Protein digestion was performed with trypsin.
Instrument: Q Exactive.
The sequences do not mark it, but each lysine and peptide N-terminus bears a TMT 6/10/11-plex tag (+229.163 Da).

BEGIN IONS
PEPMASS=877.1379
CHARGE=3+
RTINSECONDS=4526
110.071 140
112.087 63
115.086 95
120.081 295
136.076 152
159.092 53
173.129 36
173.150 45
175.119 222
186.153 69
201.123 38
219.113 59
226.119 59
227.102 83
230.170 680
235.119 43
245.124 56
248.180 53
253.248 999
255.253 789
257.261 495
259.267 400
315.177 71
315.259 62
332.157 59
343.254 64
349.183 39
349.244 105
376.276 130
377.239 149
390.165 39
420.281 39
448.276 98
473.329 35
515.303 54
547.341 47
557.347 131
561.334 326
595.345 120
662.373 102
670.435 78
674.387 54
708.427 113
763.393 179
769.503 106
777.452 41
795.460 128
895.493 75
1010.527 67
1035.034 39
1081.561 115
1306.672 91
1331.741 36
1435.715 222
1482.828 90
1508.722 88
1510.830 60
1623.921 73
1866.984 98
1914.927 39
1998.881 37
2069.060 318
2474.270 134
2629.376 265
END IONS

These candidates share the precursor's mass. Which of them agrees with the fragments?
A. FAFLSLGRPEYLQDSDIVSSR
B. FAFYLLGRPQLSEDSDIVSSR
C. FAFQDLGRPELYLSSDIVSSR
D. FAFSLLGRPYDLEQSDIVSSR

The answer is A.

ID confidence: 99%
Explained peaks: y1 (175.119), y3 (349.183), y5 (561.334), y7 (763.393), y13 (1508.722), b1 (377.239), b2 (448.276), b3 (595.345), b4 (708.427), b5 (795.460), b10++ (674.387), b11 (1510.830), b12 (1623.921), b14 (1866.984), b16 (2069.060), b16++ (1035.034), y2-NH3 (245.124), y3-NH3 (332.157), b5-H2O (777.452), a1 (349.244), a2 (420.281), a11 (1482.828), p (2629.376), internal PEY (390.165), immonium R-NH3 (112.087), immonium F (120.081), immonium Y (136.076), tag ion (230.170)